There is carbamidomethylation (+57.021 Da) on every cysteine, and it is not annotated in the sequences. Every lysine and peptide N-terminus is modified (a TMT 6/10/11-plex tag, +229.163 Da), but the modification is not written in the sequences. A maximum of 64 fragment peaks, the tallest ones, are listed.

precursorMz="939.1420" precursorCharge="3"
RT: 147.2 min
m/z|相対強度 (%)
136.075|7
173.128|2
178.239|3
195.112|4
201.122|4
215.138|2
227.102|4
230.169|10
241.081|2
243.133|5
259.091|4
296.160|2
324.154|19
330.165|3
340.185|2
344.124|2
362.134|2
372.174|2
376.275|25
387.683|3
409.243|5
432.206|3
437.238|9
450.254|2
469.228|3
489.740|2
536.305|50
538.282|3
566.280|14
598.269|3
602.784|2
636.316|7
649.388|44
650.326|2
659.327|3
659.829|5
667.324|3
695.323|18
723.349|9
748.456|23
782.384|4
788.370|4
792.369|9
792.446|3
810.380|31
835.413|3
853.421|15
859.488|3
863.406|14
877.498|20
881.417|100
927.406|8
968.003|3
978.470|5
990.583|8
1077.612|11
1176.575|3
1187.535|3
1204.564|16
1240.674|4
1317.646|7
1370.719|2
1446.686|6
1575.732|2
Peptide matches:
1. GYGESSAPPEIEEYSLEVLCK 0.99
Molecular formula: C119[13C]8H197N25[15N]2O42S
Theoretical neutral mass: 2814.4039 Da
Explained intensity: 89%
Cleavages seen: 17 of 20
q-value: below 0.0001
Protein match: AB hydrolase-1 domain-containing protein (EPHX2, A0ABI7ZL20)
Observed mass: 2814.404 Da
Order taken from the database: G1-Y2, G3-E4, P9-E10
Labelled peaks: 136.075: Y immonium, 173.128: internal-SL-CO, 195.112: internal-PP, 201.122: internal-SL, 215.138: internal-EI-CO, 227.102: internal-PE, 230.169: tag ion, 241.081: internal-EE-H2O, 243.133: internal-EI, 259.091: internal-EE, 324.154: internal-PPE, 330.165: internal-SLE, 340.185: internal-PEI, 372.174: internal-EIE, 376.275: y1, 437.238: internal-PPEI, 450.254: b2, 469.228: internal-PEIE, 536.305: y2, 566.280: internal-PPEIE, 598.269: internal-PEIEE, 636.316: b4, 649.388: y3, 695.323: internal-PPEIEE, 723.349: b5, 748.456: y4, 782.384: a6, 792.369: b6-H2O, 810.380: b6, 853.421: a7, 859.488: y5-H2O, 863.406: b7-H2O, 877.498: y5, 881.417: b7, 968.003: y14++, 978.470: b8, 990.583: y6, 1077.612: y7, 1176.575: a10, 1204.564: b10, 1240.674: y8, 1317.646: b11, 1446.686: b12, 1575.732: b13

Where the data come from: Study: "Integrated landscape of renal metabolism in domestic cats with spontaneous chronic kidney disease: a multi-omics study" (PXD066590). Species sampled: Felis catus. Sample details: material: kidney cortex. Digestion of the proteins employed trypsin. Instrument of acquisition: Orbitrap Fusion Lumos.